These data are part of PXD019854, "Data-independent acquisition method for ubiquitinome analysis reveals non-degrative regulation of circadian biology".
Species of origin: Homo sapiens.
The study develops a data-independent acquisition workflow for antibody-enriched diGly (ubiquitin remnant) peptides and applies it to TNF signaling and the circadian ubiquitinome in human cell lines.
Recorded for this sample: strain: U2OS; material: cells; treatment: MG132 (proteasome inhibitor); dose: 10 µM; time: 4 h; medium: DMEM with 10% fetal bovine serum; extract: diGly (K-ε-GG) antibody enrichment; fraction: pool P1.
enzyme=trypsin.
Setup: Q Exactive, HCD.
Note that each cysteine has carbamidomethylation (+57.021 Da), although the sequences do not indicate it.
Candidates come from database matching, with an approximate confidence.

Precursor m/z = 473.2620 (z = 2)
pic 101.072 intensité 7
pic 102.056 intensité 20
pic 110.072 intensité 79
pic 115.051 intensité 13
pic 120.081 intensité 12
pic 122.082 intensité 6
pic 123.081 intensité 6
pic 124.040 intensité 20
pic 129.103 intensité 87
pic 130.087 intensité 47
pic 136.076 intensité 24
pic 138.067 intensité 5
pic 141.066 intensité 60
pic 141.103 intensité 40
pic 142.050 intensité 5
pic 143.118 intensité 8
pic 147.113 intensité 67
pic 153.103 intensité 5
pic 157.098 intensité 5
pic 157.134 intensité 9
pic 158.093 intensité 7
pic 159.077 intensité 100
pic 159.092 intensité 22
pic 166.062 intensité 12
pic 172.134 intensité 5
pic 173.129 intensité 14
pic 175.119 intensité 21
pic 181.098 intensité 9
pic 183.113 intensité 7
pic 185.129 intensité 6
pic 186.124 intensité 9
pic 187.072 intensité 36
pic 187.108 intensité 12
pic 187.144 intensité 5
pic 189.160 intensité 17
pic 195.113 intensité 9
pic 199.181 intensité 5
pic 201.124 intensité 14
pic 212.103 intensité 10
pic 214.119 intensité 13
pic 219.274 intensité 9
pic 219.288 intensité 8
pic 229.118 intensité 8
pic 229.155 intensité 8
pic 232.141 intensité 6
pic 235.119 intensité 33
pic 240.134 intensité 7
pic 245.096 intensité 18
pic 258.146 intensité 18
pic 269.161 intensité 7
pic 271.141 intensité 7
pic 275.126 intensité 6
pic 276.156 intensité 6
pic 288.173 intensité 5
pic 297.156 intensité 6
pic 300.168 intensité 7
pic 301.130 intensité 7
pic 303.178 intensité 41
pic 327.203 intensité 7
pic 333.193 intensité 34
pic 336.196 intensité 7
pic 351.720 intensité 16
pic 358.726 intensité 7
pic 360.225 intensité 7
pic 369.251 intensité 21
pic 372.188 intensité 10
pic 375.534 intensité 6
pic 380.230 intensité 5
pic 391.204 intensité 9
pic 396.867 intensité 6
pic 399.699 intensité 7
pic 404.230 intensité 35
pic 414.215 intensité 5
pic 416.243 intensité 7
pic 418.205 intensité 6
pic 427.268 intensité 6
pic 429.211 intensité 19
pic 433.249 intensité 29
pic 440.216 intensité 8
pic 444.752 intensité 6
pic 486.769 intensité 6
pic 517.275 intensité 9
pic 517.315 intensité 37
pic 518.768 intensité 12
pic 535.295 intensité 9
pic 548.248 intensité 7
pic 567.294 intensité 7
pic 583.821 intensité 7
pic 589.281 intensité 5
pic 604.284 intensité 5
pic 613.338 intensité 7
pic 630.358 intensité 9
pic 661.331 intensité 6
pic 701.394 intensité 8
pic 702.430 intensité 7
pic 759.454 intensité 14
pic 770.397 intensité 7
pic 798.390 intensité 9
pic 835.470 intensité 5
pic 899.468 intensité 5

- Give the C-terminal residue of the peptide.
  Lysine, i.e. K.

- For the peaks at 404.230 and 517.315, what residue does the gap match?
  Gap 113.085: leucine or isoleucine (L/I), residue mass 113.084.

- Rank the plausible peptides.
  DAK(gg)IAWK
Probability: 0.98
Alternatives: n/a

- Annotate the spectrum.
  y1-H2O (129.103) | y1-NH3 (130.087) | y1 (147.113) | a2 (159.077) | imm. W (159.092) | b2 (187.072) | y2 (333.193) | y5(2+) (380.230) | b6-H2O(2+) (391.204) | y3 (404.230) | internal AK(gg)I (427.268) | b3 (429.211) | y4 (517.315) | b5 (613.338) | y5 (759.454)

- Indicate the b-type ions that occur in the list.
  b2, b3 and b5.

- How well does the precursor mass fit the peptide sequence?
  The theoretical value, m/z 473.2613, yields a relative error of +1.6 ppm.

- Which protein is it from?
  Probable JmjC domain-containing histone demethylation protein 2C (JMJD1C, Q15652), residues 1830 to 1836.

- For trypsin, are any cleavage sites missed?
  No, none.